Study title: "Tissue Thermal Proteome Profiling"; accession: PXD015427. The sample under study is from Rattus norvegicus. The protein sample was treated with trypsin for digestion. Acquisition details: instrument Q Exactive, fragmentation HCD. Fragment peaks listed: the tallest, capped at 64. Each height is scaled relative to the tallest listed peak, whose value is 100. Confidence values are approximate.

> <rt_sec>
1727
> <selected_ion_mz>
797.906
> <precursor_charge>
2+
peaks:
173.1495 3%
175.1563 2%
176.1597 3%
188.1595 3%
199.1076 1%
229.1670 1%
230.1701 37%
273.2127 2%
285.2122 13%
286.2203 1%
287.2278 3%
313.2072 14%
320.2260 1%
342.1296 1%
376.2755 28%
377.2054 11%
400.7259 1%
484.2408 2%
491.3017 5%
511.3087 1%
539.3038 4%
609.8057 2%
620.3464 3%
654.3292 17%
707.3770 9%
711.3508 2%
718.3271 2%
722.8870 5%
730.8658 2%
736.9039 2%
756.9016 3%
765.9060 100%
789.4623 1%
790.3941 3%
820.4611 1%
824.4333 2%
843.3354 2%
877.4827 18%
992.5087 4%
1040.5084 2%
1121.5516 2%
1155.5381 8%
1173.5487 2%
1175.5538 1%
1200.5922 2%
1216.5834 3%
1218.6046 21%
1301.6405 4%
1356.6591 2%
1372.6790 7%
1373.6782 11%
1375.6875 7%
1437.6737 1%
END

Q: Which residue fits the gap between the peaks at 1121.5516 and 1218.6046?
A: Measured gap 97.0530 versus residue mass 97.0528: a match to proline (P).

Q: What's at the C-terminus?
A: Lysine, symbol K.

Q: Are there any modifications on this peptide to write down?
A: Yes, record a TMT 6/10/11-plex tag on the N-terminus, oxidation on M1 and a TMT 6/10/11-plex tag on K10.

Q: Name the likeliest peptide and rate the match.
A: (+229.16)-M(+15.99)PEDGLSEDK(+229.16) - 99%

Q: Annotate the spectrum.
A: p-CH4SO 2+ at 765.9060, cleaved tag at 230.1701, y1 at 376.2755, y9 at 1218.6046, y6 at 877.4827, b4-CH4SO at 654.3292, b1 at 377.2054, y4 at 707.3770, b9-CH4SO at 1155.5381, y2 at 491.3017, y7 at 992.5087, b3-CH4SO at 539.3038, y3 at 620.3464, b6-CH4SO at 824.4333, b5-CH4SO at 711.3508, y9 2+ at 609.8057, y8 at 1121.5516, b4 at 718.3271, y9-H2O at 1200.5922, b8-CH4SO at 1040.5084, y5 at 820.4611, int. PED at 342.1296

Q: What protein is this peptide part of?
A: Non-muscle caldesmon (Cald1, Q62736), residues 361 to 370.

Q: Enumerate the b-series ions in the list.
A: b1 and b4.

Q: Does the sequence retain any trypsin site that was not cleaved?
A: No site was missed.

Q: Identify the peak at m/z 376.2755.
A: m/z 376.2755 corresponds to y1, i.e. the last residue (K), charge 1+.